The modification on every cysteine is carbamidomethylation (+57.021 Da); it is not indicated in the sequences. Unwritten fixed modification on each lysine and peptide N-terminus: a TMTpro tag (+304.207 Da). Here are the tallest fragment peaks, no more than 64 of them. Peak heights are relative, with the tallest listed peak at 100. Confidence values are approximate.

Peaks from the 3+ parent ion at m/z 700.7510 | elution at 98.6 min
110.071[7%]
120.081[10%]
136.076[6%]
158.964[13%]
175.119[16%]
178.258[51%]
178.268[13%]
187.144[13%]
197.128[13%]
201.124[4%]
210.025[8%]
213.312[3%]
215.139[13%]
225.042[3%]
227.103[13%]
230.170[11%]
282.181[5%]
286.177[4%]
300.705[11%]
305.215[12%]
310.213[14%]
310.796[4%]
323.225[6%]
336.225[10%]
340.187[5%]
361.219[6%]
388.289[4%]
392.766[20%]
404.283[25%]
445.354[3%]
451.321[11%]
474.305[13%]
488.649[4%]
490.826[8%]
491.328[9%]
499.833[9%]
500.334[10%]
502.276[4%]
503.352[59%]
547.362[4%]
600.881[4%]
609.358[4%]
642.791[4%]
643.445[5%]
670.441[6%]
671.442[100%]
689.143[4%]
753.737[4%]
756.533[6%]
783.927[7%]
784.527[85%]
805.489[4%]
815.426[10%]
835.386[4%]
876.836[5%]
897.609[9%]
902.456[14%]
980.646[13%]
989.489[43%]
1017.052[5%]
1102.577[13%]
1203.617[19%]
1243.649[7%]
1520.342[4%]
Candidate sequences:
  VVPALITLSSDPEISVR - 0.99
Monoisotopic mass: 2099.2163 Da; Mass error: +7.1 ppm; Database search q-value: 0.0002; Species: Mus musculus; Observed mass: 2099.231 Da; Order taken from the database: P3-A4, D11-E13, S15-V16
Fragment matches: 175.119 y1; 187.144 int IT-CO; 197.128 int VP; 201.124 int LS; 215.139 int IT; 227.103 int PE; 282.181 int PAL; 305.215 tag ion; 340.187 int PEI; 361.219 y3; 404.283 b1; 474.305 y4; 503.352 b2; 643.445 a4; 671.442 b4; 756.533 a5; 784.527 b5; 815.426 y7; 897.609 b6; 902.456 y8; 980.646 b7-H2O; 989.489 y9; 1102.577 y10; 1203.617 y11

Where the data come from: The sample was prepared from Mus musculus. Recorded for this sample: material: heart. For digestion, trypsin was used. Fragmentation by HCD; spectra measured on Orbitrap Fusion Lumos.